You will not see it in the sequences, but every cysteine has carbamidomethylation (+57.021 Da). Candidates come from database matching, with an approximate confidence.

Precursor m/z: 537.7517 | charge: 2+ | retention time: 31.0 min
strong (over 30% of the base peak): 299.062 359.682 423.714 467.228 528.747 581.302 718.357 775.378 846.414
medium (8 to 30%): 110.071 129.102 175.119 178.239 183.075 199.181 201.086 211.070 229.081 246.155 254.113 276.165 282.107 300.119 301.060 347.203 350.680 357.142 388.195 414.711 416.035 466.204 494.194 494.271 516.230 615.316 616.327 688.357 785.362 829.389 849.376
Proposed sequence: [+26.0157]-DSAGHSFATR
Confidence: probable, 90%
Mods: an acetaldehyde adduct on the N-terminus
Theoretical neutral mass: 1073.4890 Da
Intensity explained: 76%
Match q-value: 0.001
Protein: Small ribosomal subunit protein eS4 (rps-4, Q9N3X2)
Protein positions: 211-220
Observed mass: 1073.489 Da
Stretches of unproven order: none
Labelled peaks:
mz,ion
581.302,y5
775.378,y7
846.414,y8
528.747,prec-H2O++
359.682,y6++
467.228,y9++
718.357,y6
423.714,y8++
211.070,b2-H2O
201.086,a2
388.195,y7++
229.081,b2
494.271,y4
282.107,b3-H2O
466.204,a5
300.119,b3
175.119,y1
494.194,b5
276.165,y2
829.389,y8-NH3
347.203,y3
350.680,y6-H2O++
357.142,b4
414.711,y8-H2O++
110.071,H immonium

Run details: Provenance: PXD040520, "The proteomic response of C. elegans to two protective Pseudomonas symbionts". The material is from Caenorhabditis elegans. Sample details: material: whole body; genotype: wild type; treatment: Escherichia coli OP50 (control); time: 12 h post L4 (young adult); medium: peptone-free medium plates. Digestion enzyme: trypsin. MS instrument: Orbitrap Fusion Lumos | fragmentation: HCD.